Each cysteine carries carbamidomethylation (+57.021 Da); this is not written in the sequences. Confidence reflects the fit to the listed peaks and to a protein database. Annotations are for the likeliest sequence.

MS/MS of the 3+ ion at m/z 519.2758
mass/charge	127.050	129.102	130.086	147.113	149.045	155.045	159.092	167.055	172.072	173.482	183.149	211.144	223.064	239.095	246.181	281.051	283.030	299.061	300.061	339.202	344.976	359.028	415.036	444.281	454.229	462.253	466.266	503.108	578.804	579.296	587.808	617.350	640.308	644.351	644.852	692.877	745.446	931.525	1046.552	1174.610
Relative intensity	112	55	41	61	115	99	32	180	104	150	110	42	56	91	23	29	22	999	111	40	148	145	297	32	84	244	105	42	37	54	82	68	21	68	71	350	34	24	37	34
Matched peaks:
- 692.88: y11^2
- 462.25: y11^3
- 466.27: y7^2
- 172.07: b2
- 155.05: b2-NH3
- 454.23: PLQD internal
- 587.81: y9^2
- 644.85: y10^2 iso1
- 617.35: y5
- 644.35: y10^2
- 147.11: y1
- 129.10: y1-H2O
- 579.30: y9-NH3^2
- 130.09: y1-NH3
- 339.20: PLQ internal
- 578.80: y9-H2O^2
- 1046.55: y8
- 1174.61: y9
- 745.45: y6
- 159.09: imm. W
- 931.53: y7
- 246.18: y2
- 640.31: PLQDW internal
Suggested sequence: GNPLQDWKEELVK
Certainty: almost certain, 99%
Modified residues: none
Formula: C70H110N18O22
Precursor mass error: +0.9 ppm
Explained intensity: 40%
Bond coverage: 9 of 12
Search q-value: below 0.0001
Protein match: 3'(2'),5'-bisphosphate nucleotidase 1 (CHLRE_08g376100v5, A0A2K3DHQ7)
Position in protein: 263-275
Species: Chlamydomonas reinhardtii
Order not fixed by the main ion series: G1-N2, E9-L11

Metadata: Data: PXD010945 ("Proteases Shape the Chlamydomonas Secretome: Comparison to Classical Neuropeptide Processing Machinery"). The sample is from Chlamydomonas reinhardtii. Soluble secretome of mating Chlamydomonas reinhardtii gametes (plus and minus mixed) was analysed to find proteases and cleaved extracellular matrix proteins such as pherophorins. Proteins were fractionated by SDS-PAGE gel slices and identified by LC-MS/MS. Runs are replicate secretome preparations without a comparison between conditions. The proteins underwent trypsin digestion. Acquisition: HCD on Orbitrap Fusion.